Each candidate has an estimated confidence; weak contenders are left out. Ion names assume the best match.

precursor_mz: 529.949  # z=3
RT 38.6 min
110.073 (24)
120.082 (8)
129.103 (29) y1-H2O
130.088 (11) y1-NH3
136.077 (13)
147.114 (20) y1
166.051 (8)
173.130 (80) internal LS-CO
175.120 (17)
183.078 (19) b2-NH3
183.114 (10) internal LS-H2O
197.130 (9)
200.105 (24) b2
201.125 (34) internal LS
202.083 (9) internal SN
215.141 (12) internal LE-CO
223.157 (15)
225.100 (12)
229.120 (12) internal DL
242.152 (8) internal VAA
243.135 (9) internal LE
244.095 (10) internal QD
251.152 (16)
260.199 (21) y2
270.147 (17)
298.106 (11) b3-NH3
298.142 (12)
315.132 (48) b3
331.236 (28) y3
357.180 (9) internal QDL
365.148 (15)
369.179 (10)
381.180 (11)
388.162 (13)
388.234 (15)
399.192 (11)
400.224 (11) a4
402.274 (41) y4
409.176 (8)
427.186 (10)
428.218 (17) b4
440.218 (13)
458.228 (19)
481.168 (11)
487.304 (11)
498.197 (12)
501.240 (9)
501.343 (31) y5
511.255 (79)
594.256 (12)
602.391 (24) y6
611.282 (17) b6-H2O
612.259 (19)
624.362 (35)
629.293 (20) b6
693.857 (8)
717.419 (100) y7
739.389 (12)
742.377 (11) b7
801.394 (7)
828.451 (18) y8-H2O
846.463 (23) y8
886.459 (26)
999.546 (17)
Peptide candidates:
- AQDLSNLEN[+0.9840]TVAALK, very strong
Modifications: deamidation on N9; Explained intensity: 57%; Protein's organism: Homo sapiens; Neutral mass: 1586.825 Da

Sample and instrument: Sampled organism(s): Homo sapiens. enzyme=trypsin. Fragmentation was carried out by HCD.